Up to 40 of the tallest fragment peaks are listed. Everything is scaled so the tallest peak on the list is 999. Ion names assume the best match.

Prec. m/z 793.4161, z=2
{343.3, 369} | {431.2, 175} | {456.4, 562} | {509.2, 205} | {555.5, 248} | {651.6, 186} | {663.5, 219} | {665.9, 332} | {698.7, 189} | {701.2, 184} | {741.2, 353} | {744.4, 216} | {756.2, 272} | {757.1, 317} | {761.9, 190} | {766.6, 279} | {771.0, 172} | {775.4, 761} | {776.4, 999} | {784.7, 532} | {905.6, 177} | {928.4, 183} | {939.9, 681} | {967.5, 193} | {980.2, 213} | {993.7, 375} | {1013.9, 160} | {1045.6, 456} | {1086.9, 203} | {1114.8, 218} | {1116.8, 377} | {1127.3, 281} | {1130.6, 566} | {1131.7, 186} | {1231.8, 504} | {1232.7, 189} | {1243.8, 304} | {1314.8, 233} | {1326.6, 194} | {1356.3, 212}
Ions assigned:
- 343.3: y3+
- 456.4: y4+
- 555.5: y5+
- 1045.6: y9+
- 1116.8: y10+
- 1231.8: y11+
- 665.9: y12++
- 1130.6: b11+
- 1243.8: b12+
- 1314.8: b13+
- 784.7: p-H2O++
- 1131.7: b11+ M+1
- 1232.7: y11+ M+1
Assignment: LAAVDATM[Oxidation]NQVLASR[Label:13C(6)15N(4)] (near certain, 99%)
Elemental formula: C59[13C]6H114N16[15N]4O23S
Calculated mass: 1584.8169 Da
Precursor mass error: +0.5 ppm
Share of listed intensity explained: 38%
Species: Mus musculus
Neutral mass: 1584.818 Da
Order not shown by the fragments: L1-A3, T7-Q10, S14-R15

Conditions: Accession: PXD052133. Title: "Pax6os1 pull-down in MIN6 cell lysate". Material from Mus musculus was analysed. The sample: strain: MIN6; material: cell lysate; treatment: RNA pull-down; bait: Pax6os1 (heavy) mixed with Slc16a1 3' UTR control (light). Protease used: trypsin. Instrument: Orbitrap Fusion (fragmentation by CID). The fragment scans are low resolution (about ±0.5 m/z).